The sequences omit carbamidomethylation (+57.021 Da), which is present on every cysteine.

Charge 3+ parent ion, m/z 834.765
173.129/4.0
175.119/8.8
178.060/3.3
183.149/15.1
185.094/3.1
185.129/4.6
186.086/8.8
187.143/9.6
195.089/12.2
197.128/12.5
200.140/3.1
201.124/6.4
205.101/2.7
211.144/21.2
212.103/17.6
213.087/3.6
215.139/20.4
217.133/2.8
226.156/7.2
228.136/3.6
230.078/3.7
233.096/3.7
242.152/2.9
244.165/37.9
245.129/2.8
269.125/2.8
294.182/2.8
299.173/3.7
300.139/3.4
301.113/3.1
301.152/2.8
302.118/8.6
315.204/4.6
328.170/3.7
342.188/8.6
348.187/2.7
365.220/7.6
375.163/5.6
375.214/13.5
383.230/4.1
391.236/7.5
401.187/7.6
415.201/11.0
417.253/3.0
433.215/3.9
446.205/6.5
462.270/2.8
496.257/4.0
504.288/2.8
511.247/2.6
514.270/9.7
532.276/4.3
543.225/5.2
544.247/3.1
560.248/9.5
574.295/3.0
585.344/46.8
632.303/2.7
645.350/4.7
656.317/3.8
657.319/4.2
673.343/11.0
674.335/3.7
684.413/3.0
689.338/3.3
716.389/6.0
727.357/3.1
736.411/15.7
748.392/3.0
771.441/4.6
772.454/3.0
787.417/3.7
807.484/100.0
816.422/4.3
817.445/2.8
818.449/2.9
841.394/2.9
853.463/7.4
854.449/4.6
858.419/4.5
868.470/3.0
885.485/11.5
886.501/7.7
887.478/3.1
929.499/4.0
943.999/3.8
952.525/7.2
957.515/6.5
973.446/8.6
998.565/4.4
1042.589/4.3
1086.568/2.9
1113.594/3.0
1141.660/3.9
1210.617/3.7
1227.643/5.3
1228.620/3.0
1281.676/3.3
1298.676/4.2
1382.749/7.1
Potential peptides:
- LTMSVPNYANLANDLNSVPIMPK (confidence 0.99)
Elemental formula: C110H180N28O34S2
Intensity explained: 32%
Bond coverage: 12 of 22
Protein: Extracellular solute-binding, family 5 ABC-type transporter protein (Rmet_2496, Q1LKF3)
Precursor neutral mass: 2501.273 Da
Order not fixed by the main ion series: L1-T2, M3-S4, P6-L11, P19-M21, P22-K23
Peak identities:
a2 187.14
b2-H2O 197.13
b2 215.14
y2-H2O 226.16
y2 244.17
int ANL 299.17
int AND 301.11
int NSV 301.15
b3-H2O 328.17
b4-H2O 415.20
b4 433.22
int PNYA 446.21
a5 504.29
b5-H2O 514.27
b5 532.28
int PNYAN 560.25
y5 585.34
y6 684.41
y7 771.44
y8-NH3 868.47
y8 885.49
y9 998.57
y10 1113.59
y11-NH3 1210.62
y11 1227.64
y12 1298.68
Probably mixed in: LSYDPIKDFKPIANVANVANVIAVNPNFPAK [z=4] - b2 201.12, y3 315.20, y4 462.27, b7 817.45, y9 957.52

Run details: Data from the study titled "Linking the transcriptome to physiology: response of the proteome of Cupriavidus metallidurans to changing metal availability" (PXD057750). Derived from Cupriavidus metallidurans CH34. Sample details: medium: Tris-buffered mineral salt medium with sodium gluconate. Protease for the digest: trypsin. Instrument: Orbitrap Exploris 480, HCD.